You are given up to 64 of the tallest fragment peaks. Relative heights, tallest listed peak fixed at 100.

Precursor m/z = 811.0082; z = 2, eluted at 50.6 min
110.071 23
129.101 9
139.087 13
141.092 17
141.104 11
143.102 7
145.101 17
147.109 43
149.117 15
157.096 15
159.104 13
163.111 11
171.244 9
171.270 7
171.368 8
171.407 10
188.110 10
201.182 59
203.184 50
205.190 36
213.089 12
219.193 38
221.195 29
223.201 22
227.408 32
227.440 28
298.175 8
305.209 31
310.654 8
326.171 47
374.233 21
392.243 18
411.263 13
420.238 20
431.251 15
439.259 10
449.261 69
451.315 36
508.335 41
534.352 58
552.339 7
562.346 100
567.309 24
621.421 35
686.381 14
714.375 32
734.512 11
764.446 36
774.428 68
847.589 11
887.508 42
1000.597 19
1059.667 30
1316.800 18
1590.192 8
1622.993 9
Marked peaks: [(451.315, "y_1"), (508.335, "y_2"), (621.421, "y_3"), (734.512, "y_4"), (847.589, "y_5"), (1059.667, "y_7"), (392.243, "b_1"), (449.261, "b_2"), (562.346, "b_3"), (774.428, "b_5"), (887.508, "b_6"), (1000.597, "b_7"), (431.251, "b_2-H2O"), (534.352, "a_3"), (326.171, "int. LPD"), (552.339, "int. PDLIL"), (305.209, "whole tag")]
Suggested sequence: [iTRAQ8plex]-SGLPDLILGK[iTRAQ8plex] (secure, 99%)
Modified residues: an iTRAQ 8-plex tag on the N-terminus and an iTRAQ 8-plex tag on K10
Elemental formula: C60[13C]14H129N17[15N]2O20
Calculated monoisotopic mass: 1620.0072 Da
Share of listed intensity explained: 45%
Cleavages seen: 8 of 9

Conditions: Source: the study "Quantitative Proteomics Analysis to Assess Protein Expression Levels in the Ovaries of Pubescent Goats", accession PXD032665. Species sampled: Capra hircus. The sample: strain: Anhui white goat; material: ovary; itraq mix: prepubertal and pubertal ovaries. The digesting enzyme was trypsin. The instrument was Q Exactive HF.